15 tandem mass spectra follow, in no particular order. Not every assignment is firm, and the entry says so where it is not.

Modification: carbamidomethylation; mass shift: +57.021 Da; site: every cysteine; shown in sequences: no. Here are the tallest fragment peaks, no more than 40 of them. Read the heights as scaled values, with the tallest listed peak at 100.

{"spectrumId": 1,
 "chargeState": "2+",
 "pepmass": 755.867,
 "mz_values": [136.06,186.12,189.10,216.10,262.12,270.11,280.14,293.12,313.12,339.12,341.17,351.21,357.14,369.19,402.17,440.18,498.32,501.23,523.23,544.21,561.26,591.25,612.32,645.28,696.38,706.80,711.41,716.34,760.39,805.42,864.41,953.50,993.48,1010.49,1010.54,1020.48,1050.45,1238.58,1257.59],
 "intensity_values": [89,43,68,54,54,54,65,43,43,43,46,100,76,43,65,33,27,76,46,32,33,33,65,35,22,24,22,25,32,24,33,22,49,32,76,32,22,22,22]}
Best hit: ADTNVGGGQVNFFGK
Certainty: 85%
Also possible: something unlisted 15%
PTMs: none; Share of listed intensity explained: 26%; Bonds covered: 6 of 14; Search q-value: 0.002
Explained peaks: 351.21 y(3), 612.32 y(5), 711.41 y(6), 953.50 y(9), 402.17 b(4), 501.23 b(5), 993.48 y(10)-17, 270.11 b(3)-18

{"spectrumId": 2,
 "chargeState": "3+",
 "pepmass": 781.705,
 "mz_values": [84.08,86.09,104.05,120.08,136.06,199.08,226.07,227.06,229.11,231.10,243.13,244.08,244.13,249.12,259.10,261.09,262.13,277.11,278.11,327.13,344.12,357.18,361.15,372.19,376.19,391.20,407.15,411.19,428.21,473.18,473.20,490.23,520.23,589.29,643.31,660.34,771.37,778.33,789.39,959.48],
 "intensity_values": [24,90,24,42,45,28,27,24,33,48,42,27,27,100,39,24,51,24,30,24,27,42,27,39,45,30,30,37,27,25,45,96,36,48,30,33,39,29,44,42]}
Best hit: EFLENYLMTDQGLEAVNNDK
Certainty: 90%
Also possible: nothing close
PTMs: none; Share of listed intensity explained: 56%; Bonds covered: 7 of 19; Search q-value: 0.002
Explained peaks: 376.19 y(3), 490.23 y(4), 589.29 y(5), 660.34 y(6), 789.39 y(7), 959.48 y(9), 277.11 b(2), 244.13 y(2)-18, 473.20 y(4)-17, 643.31 y(6)-17, 771.37 y(7)-18, 372.19 b(3)-18, 778.33 b(6)-18, 249.12 a(2), 357.18 internal LEN, 391.20 internal NYL, 428.21 internal QGLE, 86.09 imm L/I, 120.08 imm F

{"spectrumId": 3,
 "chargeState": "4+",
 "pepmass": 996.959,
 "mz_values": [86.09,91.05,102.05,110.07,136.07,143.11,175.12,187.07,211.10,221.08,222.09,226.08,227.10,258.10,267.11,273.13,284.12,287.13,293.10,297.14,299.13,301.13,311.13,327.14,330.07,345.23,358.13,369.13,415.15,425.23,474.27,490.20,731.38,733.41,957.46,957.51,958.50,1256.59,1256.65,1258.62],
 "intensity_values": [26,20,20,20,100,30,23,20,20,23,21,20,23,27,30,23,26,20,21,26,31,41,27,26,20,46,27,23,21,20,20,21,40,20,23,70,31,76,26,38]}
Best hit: MYGEAQENVYYYITTLNENYHMPAMPEGAEEGIR via the M+1 peak
Certainty: 45%
Also possible: MYGEAQEN(+0.98)VYYYITTLNENYHMPAMPEGAEEGIR 5%; something unlisted 50%
Explained peaks (top candidate): 175.12 y(1), 345.23 y(3), 474.27 y(4), 731.38 y(7), 957.46 y(9), 1256.59 y(12), 267.11 a(2)

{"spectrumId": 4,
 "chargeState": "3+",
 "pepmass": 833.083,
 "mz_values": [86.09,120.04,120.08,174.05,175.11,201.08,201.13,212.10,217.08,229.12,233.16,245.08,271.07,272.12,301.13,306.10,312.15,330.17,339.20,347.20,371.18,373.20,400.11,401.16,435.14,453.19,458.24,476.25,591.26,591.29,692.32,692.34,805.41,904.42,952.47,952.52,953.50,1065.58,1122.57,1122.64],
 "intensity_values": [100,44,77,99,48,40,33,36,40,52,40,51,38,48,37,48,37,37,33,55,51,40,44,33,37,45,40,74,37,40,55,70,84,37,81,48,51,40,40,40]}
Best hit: W(+3.99)DEVGVDVVAEATGIFLTDETAR
Certainty: 35%
Also possible: something unlisted 65%
Explained peaks: 347.20 y(3), 476.25 y(4), 692.32 y(6), 805.41 y(7), 952.47 y(8), 1122.57 y(10), 306.10 b(2), 435.14 b(3), 904.42 b(8), 458.24 y(4)-18, 401.16 internal DEVG

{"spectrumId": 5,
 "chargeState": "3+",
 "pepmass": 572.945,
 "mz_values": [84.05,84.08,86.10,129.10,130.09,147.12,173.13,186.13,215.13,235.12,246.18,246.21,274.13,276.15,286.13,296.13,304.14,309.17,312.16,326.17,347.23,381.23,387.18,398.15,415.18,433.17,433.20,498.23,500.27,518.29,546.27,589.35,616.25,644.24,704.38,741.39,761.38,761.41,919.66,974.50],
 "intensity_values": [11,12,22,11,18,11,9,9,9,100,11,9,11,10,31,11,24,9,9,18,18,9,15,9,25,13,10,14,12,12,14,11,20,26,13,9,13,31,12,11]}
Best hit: HPS(+79.97)EIVNVGDEITVK
Certainty: 95%
Also possible: nothing close
PTMs: phosphorylation on S3; Share of listed intensity explained: 55%; Bonds covered: 9 of 14; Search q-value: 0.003
Explained peaks: 147.12 y(1), 246.18 y(2), 347.23 y(3), 589.35 y(5), 704.38 y(6), 761.41 y(7), 974.50 y(9), 235.12 b(2), 644.24 b(5), 129.10 y(1)-18, 741.39 y(14)-98^2+, 304.14 b(3)-98, 546.27 b(5)-98, 616.25 a(5), 84.05 imm E-18, 84.08 imm K-17, 86.10 imm L/I

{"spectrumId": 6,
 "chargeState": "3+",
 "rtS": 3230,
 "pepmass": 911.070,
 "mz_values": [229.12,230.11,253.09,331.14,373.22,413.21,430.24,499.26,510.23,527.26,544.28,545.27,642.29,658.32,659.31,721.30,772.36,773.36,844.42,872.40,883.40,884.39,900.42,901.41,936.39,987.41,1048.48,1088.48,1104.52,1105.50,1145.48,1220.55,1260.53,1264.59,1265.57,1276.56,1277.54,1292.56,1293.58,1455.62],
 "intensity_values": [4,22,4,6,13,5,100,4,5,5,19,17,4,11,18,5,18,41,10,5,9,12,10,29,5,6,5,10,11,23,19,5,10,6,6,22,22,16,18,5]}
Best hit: LGWSQYHDTGFYGNGFQNNN(+0.98)GPTR
Certainty: 80%
Also possible: LGWSQYHDTGFYGNGFQNN(+0.98)NGPTR 15%
Explained peaks (top candidate): 373.22 y(3), 430.24 y(4), 545.27 y(5), 659.31 y(6), 773.36 y(7), 901.41 y(8), 1048.48 y(9), 1105.50 y(10), 1276.56 y(12), 872.40 b(7), 987.41 b(8), 1088.48 b(9), 1145.48 b(10), 1292.56 b(11), 1455.62 b(12), 413.21 y(4)-17, 527.26 y(5)-18, 642.29 y(6)-17, 883.40 y(8)-18, 884.39 y(8)-17, 253.09 internal HD, 331.14 internal GWS

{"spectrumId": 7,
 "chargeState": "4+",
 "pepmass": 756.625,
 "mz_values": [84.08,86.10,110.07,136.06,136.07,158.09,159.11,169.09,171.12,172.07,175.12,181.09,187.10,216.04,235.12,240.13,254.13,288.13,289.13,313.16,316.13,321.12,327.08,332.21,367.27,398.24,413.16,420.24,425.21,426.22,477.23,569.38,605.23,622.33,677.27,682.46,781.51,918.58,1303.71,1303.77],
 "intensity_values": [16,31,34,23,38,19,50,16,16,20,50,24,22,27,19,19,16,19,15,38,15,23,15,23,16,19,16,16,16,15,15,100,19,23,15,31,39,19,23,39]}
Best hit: SVMPTNLYGENDNFHPSNSHVIPALLR via the M+1 peak
Certainty: 20%
Also possible: SVMPTN(+0.98)LYGENDNFHPSNSHVIPALLR 10%; SVMPTNLYGENDN(+0.98)FHPSNSHVIPALLR 10%; SVMPTNLYGEN(+0.98)DNFHPSNSHVIPALLR 10%; something unlisted 50%
Explained peaks (top candidate): 175.12 y(1), 569.38 y(5), 682.46 y(6), 918.58 y(8), 1303.77 y(12), 159.11 a(2), 86.10 imm L/I, 110.07 imm H

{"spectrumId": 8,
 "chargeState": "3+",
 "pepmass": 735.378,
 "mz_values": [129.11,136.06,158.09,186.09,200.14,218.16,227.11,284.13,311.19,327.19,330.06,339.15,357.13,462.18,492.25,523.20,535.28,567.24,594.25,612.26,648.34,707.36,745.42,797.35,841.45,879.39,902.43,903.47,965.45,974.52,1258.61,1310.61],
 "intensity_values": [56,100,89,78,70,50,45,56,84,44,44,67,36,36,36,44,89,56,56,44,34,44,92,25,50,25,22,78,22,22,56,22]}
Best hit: NADGSLAIVSTSNAGTPLTTDAK
Certainty: 90%
Also possible: nothing close
PTMs: none; Share of listed intensity explained: 36%; Bonds covered: 6 of 22; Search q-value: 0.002; Protein match: Superoxide dismutase (sodB, A0A2X3EYC4); Position in protein: 129-151
Explained peaks: 535.28 y(5), 745.42 y(7), 903.47 y(9), 974.52 y(10), 186.09 b(2), 841.45 b(9), 158.09 y(3)-18^2+, 1258.61 y(13)-18, 612.26 b(7)-17

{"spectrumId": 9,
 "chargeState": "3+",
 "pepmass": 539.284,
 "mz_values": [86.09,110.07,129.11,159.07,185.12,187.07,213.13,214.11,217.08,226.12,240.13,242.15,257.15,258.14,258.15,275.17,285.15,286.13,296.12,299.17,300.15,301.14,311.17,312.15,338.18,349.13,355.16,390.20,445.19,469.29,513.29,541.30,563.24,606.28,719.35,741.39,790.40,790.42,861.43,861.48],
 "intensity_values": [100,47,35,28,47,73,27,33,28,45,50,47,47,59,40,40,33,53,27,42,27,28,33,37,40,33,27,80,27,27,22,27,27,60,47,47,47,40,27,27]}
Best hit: GEVAALNVAALSEDQK via the M+1 peak
Certainty: 55%
Also possible: GEVAALN(+0.98)VAALSEDQK 45%
Protein match: Leucine--tRNA ligase (leuS, A6T6A3); Position in protein: 684-699
Explained peaks (top candidate): 275.17 y(2), 390.20 y(3), 606.28 y(5), 719.35 y(6), 790.40 y(7), 861.43 y(8), 187.07 b(2), 541.30 b(6), 242.15 internal VAA, 300.15 internal EVA, 445.19 internal LSED, 86.09 imm L/I

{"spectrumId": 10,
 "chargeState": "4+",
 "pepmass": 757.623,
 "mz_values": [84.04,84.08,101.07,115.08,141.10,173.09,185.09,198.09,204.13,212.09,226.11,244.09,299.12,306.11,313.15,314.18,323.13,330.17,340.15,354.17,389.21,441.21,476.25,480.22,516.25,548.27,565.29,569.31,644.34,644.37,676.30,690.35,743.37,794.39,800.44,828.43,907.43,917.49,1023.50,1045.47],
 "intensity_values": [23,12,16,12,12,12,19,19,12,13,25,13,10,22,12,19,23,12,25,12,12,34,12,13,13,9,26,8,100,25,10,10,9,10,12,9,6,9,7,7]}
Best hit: NPQPQQQTTQTTTTAAGSAADQGVPASGQGK via the M+1 peak
Certainty: 55%
Also possible: something unlisted 45%
Explained peaks: 204.13 y(2), 389.21 y(4), 476.25 y(5), 644.34 y(7), 340.15 b(3), 1023.50 b(9), 314.18 y(3)-18, 323.13 b(3)-17, 676.30 b(6)-17, 313.15 internal PASG, 441.21 internal PASGQ, 84.04 imm Q-17

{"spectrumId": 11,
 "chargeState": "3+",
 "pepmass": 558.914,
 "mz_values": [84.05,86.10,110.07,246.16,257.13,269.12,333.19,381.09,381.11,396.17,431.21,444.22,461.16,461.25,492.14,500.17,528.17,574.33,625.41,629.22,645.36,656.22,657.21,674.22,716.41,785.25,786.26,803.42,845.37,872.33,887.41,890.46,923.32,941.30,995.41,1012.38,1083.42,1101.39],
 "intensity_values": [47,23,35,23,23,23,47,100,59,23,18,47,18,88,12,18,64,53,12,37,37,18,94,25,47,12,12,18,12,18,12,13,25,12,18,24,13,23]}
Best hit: Y(+79.97)HFEQSSAAIQSAR
Certainty: 99%
Also possible: nothing close
PTMs: phosphorylation on Y1; Share of listed intensity explained: 62%; Bonds covered: 10 of 13; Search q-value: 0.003
Explained peaks: 333.19 y(3), 461.25 y(4), 574.33 y(5), 645.36 y(6), 716.41 y(7), 803.42 y(8), 890.46 y(9), 381.09 b(2), 528.17 b(3), 657.21 b(4), 785.25 b(5), 1101.39 b(9), 444.22 y(4)-17, 941.30 b(7)-18, 500.17 a(3), 86.10 imm L/I, 110.07 imm H, 786.26 b(5) iso1

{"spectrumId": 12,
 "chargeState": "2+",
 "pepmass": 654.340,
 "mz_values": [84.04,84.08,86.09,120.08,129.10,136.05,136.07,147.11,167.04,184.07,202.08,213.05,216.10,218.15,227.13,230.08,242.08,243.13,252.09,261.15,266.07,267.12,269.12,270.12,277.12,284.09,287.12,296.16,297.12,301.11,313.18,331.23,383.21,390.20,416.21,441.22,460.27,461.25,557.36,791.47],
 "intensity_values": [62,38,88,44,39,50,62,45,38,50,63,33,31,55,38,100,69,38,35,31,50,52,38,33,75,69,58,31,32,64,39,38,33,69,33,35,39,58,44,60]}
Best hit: NDASQALFEIAK via the M+1 peak
Certainty: 98%
Also possible: nothing close
PTMs: none; Share of listed intensity explained: 39%; Bonds covered: 7 of 11; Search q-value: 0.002
Explained peaks: 147.11 y(1), 218.15 y(2), 331.23 y(3), 460.27 y(4), 791.47 y(7), 230.08 b(2), 301.11 b(3), 213.05 b(2)-17, 284.09 b(3)-17, 202.08 a(2), 390.20 internal LFE, 86.09 imm L/I, 120.08 imm F

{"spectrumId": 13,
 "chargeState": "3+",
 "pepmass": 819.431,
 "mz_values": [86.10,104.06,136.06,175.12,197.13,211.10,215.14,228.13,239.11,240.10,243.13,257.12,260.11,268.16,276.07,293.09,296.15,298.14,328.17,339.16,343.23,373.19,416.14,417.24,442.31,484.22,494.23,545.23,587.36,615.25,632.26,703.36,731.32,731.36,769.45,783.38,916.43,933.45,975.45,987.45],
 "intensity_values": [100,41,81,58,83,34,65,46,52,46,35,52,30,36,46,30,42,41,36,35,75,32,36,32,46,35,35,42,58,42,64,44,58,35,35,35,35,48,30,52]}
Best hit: PAEGYNVQQMLEILTAQQVPVK
Certainty: 85%
Also possible: something unlisted 15%
PTMs: none; Share of listed intensity explained: 29%; Bonds covered: 7 of 21; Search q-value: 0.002
Explained peaks: 343.23 y(3), 442.31 y(4), 769.45 y(7), 298.14 b(3), 632.26 b(6), 731.32 b(7), 987.45 b(9), 615.25 b(6)-17, 373.19 internal QML, 86.10 imm L/I

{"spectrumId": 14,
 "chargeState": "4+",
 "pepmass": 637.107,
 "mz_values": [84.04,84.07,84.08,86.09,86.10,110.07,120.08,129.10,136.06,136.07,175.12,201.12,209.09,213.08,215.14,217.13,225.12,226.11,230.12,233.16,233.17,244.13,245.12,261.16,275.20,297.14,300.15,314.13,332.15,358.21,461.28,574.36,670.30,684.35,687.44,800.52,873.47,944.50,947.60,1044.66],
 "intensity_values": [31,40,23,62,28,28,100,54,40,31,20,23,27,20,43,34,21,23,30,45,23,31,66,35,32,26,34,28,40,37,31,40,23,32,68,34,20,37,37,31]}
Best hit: FINKPDTGAVELESPFILLADKK
Certainty: 90%
Also possible: nothing close
PTMs: none; Share of listed intensity explained: 26%; Bonds covered: 9 of 22; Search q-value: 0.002
Explained peaks: 275.20 y(2), 461.28 y(4), 574.36 y(5), 687.44 y(6), 800.52 y(7), 947.60 y(8), 1044.66 y(9), 261.16 b(2), 944.50 b(9), 84.08 imm K-17

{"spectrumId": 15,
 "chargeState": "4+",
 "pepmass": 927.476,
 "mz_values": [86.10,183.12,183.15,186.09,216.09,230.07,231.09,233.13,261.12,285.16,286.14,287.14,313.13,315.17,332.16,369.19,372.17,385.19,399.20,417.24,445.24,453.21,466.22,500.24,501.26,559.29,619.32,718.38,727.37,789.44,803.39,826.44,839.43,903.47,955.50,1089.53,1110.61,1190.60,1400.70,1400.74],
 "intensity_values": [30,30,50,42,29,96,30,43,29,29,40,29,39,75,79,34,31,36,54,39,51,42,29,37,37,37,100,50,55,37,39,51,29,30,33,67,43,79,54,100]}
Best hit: NN(+0.98)IPAPYALNVGQVLQVGNASGQPITGENAVSQASAR
Certainty: 35%
Also possible: N(+0.98)NIPAPYALNVGQVLQVGNASGQPITGENAVSQASAR 15%; something unlisted 50%
Explained peaks (top candidate): 619.32 y(6), 718.38 y(7), 903.47 y(9), 1089.53 y(11), 1400.70 y(14), 315.17 a(3), 287.14 internal SQA, 332.16 internal APY, 399.20 internal NVGQ, 445.24 internal PYAL

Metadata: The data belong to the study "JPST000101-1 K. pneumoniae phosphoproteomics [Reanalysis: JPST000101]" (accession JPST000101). Organism of origin: Klebsiella pneumoniae. Proteins were cut into peptides with trypsin. Measurements were performed with TripleTOF 5600 as the instrument.